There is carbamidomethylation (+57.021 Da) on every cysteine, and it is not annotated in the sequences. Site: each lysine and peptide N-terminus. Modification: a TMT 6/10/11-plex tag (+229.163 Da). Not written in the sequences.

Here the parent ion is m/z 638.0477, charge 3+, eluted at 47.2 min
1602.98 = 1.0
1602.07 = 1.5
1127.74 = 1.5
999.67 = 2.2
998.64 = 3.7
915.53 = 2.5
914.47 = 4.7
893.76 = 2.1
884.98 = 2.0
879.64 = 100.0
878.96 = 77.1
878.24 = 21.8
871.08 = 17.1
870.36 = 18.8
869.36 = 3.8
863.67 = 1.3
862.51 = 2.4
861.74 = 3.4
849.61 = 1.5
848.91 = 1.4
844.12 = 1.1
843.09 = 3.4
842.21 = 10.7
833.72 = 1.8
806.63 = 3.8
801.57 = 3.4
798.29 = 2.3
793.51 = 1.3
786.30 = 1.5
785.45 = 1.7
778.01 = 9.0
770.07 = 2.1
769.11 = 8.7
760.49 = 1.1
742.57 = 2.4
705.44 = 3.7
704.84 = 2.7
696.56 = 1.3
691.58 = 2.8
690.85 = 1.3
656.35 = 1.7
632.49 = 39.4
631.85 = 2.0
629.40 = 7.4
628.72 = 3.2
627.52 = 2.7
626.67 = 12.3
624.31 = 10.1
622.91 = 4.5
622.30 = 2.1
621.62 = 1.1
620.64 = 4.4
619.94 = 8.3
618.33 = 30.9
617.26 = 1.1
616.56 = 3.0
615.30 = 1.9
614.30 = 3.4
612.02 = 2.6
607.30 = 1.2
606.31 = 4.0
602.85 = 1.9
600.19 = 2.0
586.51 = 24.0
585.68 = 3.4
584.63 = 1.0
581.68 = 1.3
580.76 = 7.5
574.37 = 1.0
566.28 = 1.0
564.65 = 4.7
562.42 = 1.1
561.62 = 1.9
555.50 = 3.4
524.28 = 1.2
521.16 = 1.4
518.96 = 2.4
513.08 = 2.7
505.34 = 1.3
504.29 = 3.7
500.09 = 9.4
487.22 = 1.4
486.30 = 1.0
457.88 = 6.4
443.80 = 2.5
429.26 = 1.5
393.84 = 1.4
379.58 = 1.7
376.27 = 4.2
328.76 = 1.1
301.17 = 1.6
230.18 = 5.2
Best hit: AQAREEKHQK
Confidence: 99%
Other contenders: none in contention
Modifications: only the fixed ones
Elemental formula: C74[13C]12H145N22[15N]3O23
Calculated monoisotopic mass: 1911.1259 Da
Matched intensity: 15%
Backbone bonds with an ion: 7 of 9
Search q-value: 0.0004
Neutral mass: 1911.121 Da
Order taken from the database: A3-R4, K7-H8
Fragment annotation:
y_1: 376.27
b_6++: 457.88
y_4++ or b_3: 500.09
y_2: 504.29
y_2 isotope: 505.34
y_5-H2O++: 555.50
y_5++: 564.65
y_6-H2O++: 619.94
y_3-NH3: 624.31
y_6++: 628.72
b_8++: 704.84
y_8++: 742.57
b_9++: 769.11
y_9++: 806.63
b_6: 914.47
b_6 isotope: 915.53
y_4: 998.64
y_4 isotope: 999.67

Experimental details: The sample is from Rattus norvegicus. Experimental condition: strain: Han Wistar (RjHan:WI); time: 12 weeks on diet; diet: CDAA and CSAA animals mixed in one TMT plex. Protein digestion was performed with trypsin. Precursors were fragmented using CID; instrument: Orbitrap Fusion Lumos. Fragments were measured at unit resolution, so match them within 0.5 m/z.